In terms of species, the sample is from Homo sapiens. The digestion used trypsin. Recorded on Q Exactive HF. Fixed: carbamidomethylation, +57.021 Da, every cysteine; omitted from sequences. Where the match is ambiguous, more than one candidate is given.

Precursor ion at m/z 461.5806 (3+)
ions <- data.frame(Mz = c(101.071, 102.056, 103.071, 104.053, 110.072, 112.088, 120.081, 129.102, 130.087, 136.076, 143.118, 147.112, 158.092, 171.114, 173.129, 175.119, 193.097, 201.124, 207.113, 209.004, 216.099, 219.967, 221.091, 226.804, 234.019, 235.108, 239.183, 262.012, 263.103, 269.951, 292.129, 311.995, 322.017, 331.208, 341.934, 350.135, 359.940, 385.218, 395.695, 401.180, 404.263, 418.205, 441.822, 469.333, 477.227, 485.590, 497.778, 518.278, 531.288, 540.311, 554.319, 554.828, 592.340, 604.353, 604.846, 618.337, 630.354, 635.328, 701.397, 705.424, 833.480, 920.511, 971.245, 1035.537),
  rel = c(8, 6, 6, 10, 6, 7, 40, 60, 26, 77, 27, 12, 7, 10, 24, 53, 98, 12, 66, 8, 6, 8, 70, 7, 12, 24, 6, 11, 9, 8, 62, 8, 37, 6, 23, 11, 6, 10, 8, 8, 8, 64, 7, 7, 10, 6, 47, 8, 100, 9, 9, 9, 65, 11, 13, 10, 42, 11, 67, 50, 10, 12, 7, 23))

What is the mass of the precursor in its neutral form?
Neutral mass: 1381.720 Da; formula: (m/z − 1.00728) × 3.

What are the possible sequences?
1) ISFDSQISTTKR (near certain)

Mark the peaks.
101.07 (Q immonium) | 112.09 (R-NH3 immonium) | 120.08 (F immonium) | 158.09 (y1-NH3) | 173.13 (a2) | 175.12 (y1) | 201.12 (b2) | 350.14 (SFD internal) | 404.26 (y3) | 518.28 (y9++) | 592.34 (y5) | 635.33 (y11++) | 705.42 (y6) | 833.48 (y7) | 920.51 (y8) | 1035.54 (y9)

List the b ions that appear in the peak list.
b2.

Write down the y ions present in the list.
y1, y3, y5, y6, y7, y8, y9 and y11.

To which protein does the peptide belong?
Laminin subunit alpha-5 (LAMA5, O15230), residues 2954 to 2965.

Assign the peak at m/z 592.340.
The ion observed at m/z 592.340 is y5. It represents the last 5 residues (STTKR), charge 1+.